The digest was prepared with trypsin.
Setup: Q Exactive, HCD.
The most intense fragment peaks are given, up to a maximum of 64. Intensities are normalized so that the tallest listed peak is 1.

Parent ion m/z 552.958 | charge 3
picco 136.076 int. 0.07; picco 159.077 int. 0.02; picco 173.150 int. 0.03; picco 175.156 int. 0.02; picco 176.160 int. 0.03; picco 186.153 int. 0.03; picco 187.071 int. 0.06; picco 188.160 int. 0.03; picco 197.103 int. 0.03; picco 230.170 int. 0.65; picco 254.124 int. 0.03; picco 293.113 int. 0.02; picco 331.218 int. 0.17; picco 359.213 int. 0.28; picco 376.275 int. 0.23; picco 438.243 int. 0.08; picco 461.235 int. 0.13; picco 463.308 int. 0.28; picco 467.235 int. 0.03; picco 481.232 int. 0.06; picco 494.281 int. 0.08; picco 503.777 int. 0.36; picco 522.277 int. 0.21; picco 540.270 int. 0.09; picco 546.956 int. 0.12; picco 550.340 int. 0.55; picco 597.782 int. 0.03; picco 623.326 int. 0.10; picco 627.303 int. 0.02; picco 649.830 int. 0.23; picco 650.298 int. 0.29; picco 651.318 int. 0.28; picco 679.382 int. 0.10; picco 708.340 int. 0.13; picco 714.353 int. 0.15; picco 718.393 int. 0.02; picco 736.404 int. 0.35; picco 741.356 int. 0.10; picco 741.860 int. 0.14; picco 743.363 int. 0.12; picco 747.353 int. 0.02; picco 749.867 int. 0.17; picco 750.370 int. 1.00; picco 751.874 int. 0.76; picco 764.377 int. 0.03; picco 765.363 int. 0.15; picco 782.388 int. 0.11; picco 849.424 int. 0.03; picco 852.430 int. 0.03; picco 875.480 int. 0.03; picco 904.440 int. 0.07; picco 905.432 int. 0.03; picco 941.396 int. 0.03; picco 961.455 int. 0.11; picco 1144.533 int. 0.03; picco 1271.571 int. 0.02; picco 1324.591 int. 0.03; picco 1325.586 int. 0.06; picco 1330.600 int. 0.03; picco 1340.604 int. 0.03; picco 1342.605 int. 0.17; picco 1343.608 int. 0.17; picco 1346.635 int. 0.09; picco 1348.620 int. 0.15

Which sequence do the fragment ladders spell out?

The precursor appears at m/z 552.958 with charge 3+; its neutral mass is 1655.852 Da.

The y ions, taken from the C-terminus, build up from water plus a proton (19.018):
y1 376.275: +357.257 = K(+229.16)
y2 463.308: +87.033 = S
y3 550.340: +87.032 = S
y4 679.382: +129.042 = E
y5 736.404: +57.022 = G
Between the last y ion and the whole peptide (MH+): 920.46 = a stretch that the mass alone does not identify

b series | from N-terminus | start H+ (1.007):
b1 359.213: +358.206 = E with the terminal +229.16
b2 522.277: +163.064 = Y
b3 651.318: +129.041 = E
b4 708.340: +57.022 = G
b5 765.363: +57.023 = G

Across the two ladders, b 765.363 to the complement of y 736.404: 156.10 = R

It matches [+229.1629]-EYEGGRGESSK[+229.1629], which is 1655.852 Da by calculation.

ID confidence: secure
Ion assignments: 376.275 [y1]; 463.308 [y2]; 550.340 [y3]; 679.382 [y4]; 736.404 [y5]; 503.777 [y8(2+)]; 649.830 [y10(2+)]; 359.213 [b1]; 522.277 [b2]; 651.318 [b3]; 708.340 [b4]; 765.363 [b5]; 461.235 [b6(2+)]; 597.782 [b9(2+)]; 718.393 [y5-18]; 875.480 [y6-17]; 438.243 [y6-17(2+)]; 747.353 [b5-18]; 904.440 [b6-17]; 961.455 [b7-17]; 481.232 [b7-17(2+)]; 331.218 [a1]; 494.281 [a2]; 623.326 [a3]; 546.956 [precursor-18(3+)]; 159.077 [internal EG-28]; 187.071 [internal EG]; 293.113 [internal YE]; 136.076 [Imm-Y]; 230.170 [cleaved tag]